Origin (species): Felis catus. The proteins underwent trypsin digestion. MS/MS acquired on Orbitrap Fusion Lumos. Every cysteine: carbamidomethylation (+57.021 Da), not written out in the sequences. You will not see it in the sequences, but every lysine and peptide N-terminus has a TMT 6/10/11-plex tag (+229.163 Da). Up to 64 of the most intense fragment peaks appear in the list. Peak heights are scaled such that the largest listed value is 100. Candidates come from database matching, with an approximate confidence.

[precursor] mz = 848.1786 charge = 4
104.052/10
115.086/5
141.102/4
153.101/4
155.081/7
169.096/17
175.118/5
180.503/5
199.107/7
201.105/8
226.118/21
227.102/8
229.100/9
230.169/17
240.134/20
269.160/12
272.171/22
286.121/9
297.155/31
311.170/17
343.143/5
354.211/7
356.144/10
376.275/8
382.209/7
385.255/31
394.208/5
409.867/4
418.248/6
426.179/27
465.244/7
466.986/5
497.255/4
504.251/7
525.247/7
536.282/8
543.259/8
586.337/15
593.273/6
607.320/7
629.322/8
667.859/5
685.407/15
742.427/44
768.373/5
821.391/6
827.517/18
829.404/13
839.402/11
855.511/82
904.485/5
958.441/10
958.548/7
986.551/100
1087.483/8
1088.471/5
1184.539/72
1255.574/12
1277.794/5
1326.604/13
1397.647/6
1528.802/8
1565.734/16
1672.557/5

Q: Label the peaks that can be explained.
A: 175.118 y1 +R; 272.171 y2 +P; 385.255 y3 +I; 629.322 y5 +ED; 829.404 y7 +AE; 958.441 y8 +E; 1087.483 y9 +E; 1184.539 y10 +P; 1255.574 y11 +A; 1326.604 y12 +A; 1397.647 y13 +A; 1565.734 y15 +PA; 586.337 b3 +IQD; 685.407 b4 +V; 742.427 b5 +G; 855.511 b6 +L; 986.551 b7 +M; 1528.802 b13; 827.517 a6; 141.102 internal-AP-CO; 155.081 internal-PG; 169.096 internal-AP; 199.107 internal-PE-CO; 201.105 internal-MP-CO; 226.118 internal-PGA; 227.102 internal-PE; 229.100 internal-MP; 240.134 internal-AAP; 286.121 internal-PMG; 297.155 internal-PGAA; 311.170 internal-AAPA; 343.143 internal-PMGG; 356.144 internal-PEE; 382.209 internal-PAAAA; 394.208 internal-PGAAP; 465.244 internal-PGAAPA; 543.259 internal-PMGGTV; 104.052 imm M; 230.169 tag ion

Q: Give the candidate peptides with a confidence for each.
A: IQDVGLMPMGGTVPGAAPAAAAPEEAEEDIPR
Certainty: very high, 99%

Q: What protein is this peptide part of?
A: Large ribosomal subunit protein bL12 oligomerization domain-containing protein (MRPL12, A0ABI7ZN58), residues 92 to 123.

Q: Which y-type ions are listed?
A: y1, y2, y3, y5, y7, y8, y9, y10, y11, y12, y13 and y15.

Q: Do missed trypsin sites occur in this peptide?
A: Zero.